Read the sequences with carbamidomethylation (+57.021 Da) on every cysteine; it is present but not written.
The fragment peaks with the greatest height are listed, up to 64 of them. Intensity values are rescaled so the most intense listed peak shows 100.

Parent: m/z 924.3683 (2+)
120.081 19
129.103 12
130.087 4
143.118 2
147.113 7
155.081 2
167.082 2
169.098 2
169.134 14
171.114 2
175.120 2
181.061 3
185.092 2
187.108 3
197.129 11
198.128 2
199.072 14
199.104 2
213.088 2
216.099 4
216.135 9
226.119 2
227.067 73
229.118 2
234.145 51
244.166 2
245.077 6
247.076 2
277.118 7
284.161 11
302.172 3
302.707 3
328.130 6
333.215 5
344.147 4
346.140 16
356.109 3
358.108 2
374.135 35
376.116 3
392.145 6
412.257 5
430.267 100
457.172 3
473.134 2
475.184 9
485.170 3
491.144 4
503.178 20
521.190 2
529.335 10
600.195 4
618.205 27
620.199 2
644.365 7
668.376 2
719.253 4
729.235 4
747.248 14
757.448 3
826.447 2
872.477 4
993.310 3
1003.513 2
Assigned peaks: imm(F) (120.081); y1-H2O (129.103); y1-NH3 (130.087); y1 (147.113); int. VS-H2O (169.098); int. VP-CO (169.134); int. VS (187.108); int. VP (197.129); y2-H2O (216.135); b2-H3PO4 (227.067); int. DI (229.118); y2 (234.145); int. ED (245.077); int. MD (247.076); int. FE (277.118); int. PVS (284.161); y3 (333.215); int. DID (344.147); int. DEM-H2O (358.108); b3-H3PO4 (374.135); int. DEM (376.116); int. DFE (392.145); y4-H2O (412.257); y4 (430.267); int. MDID (475.184); int. DEMD (491.144); b4-H3PO4 (503.178); int. FEDE (521.190); y5 (529.335); b5-H3PO4 (618.205); y6 (644.365); b6-H3PO4 (747.248); y7 (757.448); y8 (872.477); b8-H3PO4 (993.310); y9 (1003.513)
Best match: [Acetyl]-S[Phospho]DFEDEMDIDVPVSK
Match confidence: 99%
Modifications: acetylation on the N-terminus and phosphorylation on S1
Formula: C75H115N16O34PS
Share of listed intensity explained: 83%
Cleavages seen: 9 of 14
Source protein: Replication factor C subunit 3 (NCU08427, Q1K8P6)
Precursor neutral mass: 1846.722 Da
Stretches of unproven order: S1-E6

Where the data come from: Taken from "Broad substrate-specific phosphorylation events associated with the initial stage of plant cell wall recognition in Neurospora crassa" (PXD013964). The sample was obtained from Neurospora crassa. Sample details: strain: FGSC 2489; genotype: wild type; medium: Vogel's salts, pre-grown on 2% sucrose; treatment: D-xylose; dose: 2 mM; time: 2 minute; extract: IMAC phosphopeptide enrichment. Digested with trypsin. The measurements were made on Q Exactive.